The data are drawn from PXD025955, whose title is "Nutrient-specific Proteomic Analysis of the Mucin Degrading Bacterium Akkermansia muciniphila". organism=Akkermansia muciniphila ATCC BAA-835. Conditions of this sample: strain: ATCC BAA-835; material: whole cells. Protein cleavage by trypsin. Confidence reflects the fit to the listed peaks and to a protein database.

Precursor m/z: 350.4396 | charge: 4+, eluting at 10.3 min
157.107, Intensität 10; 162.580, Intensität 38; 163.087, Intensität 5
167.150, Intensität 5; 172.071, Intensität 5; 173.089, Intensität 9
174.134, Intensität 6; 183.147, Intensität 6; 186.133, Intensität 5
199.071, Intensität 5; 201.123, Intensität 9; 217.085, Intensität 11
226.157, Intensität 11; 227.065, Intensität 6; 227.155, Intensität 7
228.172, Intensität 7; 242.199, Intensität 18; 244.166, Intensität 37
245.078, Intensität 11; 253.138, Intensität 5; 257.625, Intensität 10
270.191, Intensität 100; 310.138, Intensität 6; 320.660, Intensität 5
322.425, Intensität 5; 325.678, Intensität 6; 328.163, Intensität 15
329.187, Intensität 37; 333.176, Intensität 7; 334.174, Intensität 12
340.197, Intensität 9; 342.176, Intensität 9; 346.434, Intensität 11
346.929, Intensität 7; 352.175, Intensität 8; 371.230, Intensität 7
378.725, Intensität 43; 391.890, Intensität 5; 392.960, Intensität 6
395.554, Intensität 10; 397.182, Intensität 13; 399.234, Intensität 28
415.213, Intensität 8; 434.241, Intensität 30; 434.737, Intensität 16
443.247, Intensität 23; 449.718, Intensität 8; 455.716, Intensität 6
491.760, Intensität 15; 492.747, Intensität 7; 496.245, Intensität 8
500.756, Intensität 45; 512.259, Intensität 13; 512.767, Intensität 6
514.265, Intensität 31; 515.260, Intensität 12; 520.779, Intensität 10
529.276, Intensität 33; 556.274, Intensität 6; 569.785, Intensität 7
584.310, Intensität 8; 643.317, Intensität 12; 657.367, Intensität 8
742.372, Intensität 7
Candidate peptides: {"RLEDEVKGGGNPK": "high, 99%"}
Mods: none | Calculated monoisotopic mass: 1397.7263 Da | Precursor error: +2.1 ppm | Cleavages seen: 7 of 12 | From protein: Phosphoenolpyruvate carboxykinase [GTP] (pckG, B2URF0) | Residues: 158-170 | Neutral mass: 1397.729 Da | Residues whose order the peaks leave open: R1-L2, G8-N11, P12-K13
Interpreted peaks:
244.17  y2
529.28  y6
657.37  y7
329.19  y7++
378.73  y8++
443.25  y9++
500.76  y10++
334.17  y10+++
270.19  b2
399.23  b3
514.27  b4
643.32  b5
742.37  b6
226.16  y2-H2O
340.20  y3-H2O
434.24  y9-H2O++
434.74  y9-NH3++
491.76  y10-H2O++
556.27  y11-H2O++
496.25  b4-H2O
512.26  b10-H2O++
569.79  b11-NH3++
242.20  a2
172.07  internal-GN
227.07  internal-ED-H2O
228.17  internal-VK
245.08  internal-ED